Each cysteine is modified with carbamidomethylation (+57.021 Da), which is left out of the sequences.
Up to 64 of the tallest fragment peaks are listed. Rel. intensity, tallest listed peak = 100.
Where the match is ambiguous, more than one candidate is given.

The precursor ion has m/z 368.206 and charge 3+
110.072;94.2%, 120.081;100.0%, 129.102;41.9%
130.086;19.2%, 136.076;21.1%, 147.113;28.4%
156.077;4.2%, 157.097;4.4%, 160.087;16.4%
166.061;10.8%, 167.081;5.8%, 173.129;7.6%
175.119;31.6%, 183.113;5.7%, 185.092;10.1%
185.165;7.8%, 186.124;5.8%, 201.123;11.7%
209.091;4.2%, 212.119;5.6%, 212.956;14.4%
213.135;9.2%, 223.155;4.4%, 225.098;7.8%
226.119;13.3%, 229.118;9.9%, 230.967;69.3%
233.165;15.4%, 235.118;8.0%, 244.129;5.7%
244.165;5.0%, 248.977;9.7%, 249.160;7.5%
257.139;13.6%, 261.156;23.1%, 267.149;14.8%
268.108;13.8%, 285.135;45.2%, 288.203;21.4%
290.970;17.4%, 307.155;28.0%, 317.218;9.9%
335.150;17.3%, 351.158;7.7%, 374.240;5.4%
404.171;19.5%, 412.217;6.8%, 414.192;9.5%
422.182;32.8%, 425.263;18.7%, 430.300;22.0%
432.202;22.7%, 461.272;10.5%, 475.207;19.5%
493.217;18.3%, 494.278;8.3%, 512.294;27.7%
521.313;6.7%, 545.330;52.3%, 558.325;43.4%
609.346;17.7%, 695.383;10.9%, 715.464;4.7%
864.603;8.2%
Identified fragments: y1 +K (147.113), y3 +IN (374.240), y4 +S (461.272), y5 +P (558.325), y6 +H (695.383), b2 +LF (261.156), y1-H2O (129.102), y1-NH3 (130.086), y2-NH3 (244.129), a2 (233.165), int(PSIN) (412.217), int(FFH) (432.202), imm. H (110.072), imm. F (120.081)
Ranking:
1. LFFHPSINK | 0.99
Mods: none | Formula: C54H79N13O12 | Matched intensity: 36% | Bond coverage: 6 of 8 | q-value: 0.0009 | Observed mass: 1101.596 Da | Order taken from the database: L1-F2, I7-N8

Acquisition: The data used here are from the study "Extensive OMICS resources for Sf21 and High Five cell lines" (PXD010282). Species listed for the study: Spodoptera frugiperda and Trichoplusia ni. The sample: strain: Sf21; material: cells; extract: tryptic peptides, high pH reversed-phase prefractionated; method: MaxQuant Andromeda peak list, HCD FTMS. The enzyme used for digestion was trypsin. Fragment m/z values are singly charged equivalents where a charge could be assigned, and as recorded otherwise.